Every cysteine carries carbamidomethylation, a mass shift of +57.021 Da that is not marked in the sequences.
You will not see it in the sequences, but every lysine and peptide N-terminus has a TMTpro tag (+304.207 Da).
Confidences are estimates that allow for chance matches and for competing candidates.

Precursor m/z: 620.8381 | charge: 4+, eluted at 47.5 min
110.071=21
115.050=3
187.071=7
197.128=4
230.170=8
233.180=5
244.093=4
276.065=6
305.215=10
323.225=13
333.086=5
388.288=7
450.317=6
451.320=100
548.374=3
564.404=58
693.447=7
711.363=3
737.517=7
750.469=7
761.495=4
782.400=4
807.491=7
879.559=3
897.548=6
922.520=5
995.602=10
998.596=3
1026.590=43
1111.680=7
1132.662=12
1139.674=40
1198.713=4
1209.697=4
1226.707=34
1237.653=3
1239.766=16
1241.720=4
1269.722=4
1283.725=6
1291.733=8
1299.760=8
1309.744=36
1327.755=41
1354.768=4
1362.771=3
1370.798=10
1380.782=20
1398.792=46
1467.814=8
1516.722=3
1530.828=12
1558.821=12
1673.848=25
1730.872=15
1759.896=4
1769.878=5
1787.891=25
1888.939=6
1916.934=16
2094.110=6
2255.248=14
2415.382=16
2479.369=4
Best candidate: KCELSTACDGGELK
Certainty: 0.99
PTMs: only the fixed ones
Theoretical neutral mass: 2479.3232 Da
Precursor mass error: +0.0 ppm
Share of listed intensity explained: 76%
Bonds covered: 13 of 13
Protein's organism: Rattus norvegicus
Measured neutral mass: 2479.323 Da
Residues the ladder does not order: none
Assigned peaks: 451.320 -> y1 | 564.404 -> y2 | 1398.792 -> b7 | 1026.590 -> b3 | 1327.755 -> b6 | 1139.674 -> b4 | 1309.744 -> b6-H2O | 1226.707 -> b5 | 1673.848 -> b9 | 1787.891 -> b11 | 1380.782 -> b7-H2O | 1916.934 -> b12 | 1730.872 -> b10 | 1558.821 -> b8 | 1530.828 -> a8 | 305.215 -> cleaved tag | 1370.798 -> a7 | 1299.760 -> a6 | 693.447 -> y3 | 737.517 -> b1 | 807.491 -> y5 | 750.469 -> y4 | 187.071 -> int GE | 1111.680 -> a4 | 897.548 -> b2 | 1888.939 -> a12 | 276.065 -> int CD | 333.086 -> int CDG | 1769.878 -> b11-H2O | 922.520 -> y6 | 244.093 -> int GGE | 1198.713 -> a5 | 1759.896 -> a11 | 998.596 -> a3 | 115.050 -> int GG

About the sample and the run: In terms of species, the sample is from Rattus norvegicus. Experimental condition: material: hippocampus; time: aged (70 weeks old at start); tmt mix: ethanol gavage and water gavage rats; fraction: 2. Peptides were generated by digestion with trypsin. The data come from Q Exactive HF.